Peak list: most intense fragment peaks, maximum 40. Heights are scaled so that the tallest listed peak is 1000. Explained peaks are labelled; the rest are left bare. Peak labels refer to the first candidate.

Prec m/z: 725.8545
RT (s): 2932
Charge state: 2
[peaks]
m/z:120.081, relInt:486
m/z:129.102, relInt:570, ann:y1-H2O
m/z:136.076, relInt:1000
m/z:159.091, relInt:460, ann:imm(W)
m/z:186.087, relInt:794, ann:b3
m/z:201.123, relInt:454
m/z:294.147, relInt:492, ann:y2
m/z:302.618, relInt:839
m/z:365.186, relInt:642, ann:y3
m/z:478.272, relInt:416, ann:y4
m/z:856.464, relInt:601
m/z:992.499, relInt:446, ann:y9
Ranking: {"AGGSWDSQLALAM(+15.99)K": "fairly high, 90%"}
Modifications: oxidation on M13 | Calculated mass: 1449.6922 Da | Backbone bonds with an ion: 5 of 13 | From protein: DUF7029 domain-containing protein (ASPBRDRAFT_211903, A0A1L9U2F7) | Location: 377-390 | Protein's organism: Aspergillus brasiliensis | Neutral mass: 1449.694 Da

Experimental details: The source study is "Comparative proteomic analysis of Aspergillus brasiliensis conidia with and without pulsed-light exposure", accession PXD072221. organism=Aspergillus brasiliensis CBS 101740. Experimental condition: strain: CBS 101740; material: conidia; treatment: untreated control; dose: 0 J/cm2. Enzymatic digestion was performed using trypsin. Data were collected on Q Exactive HF.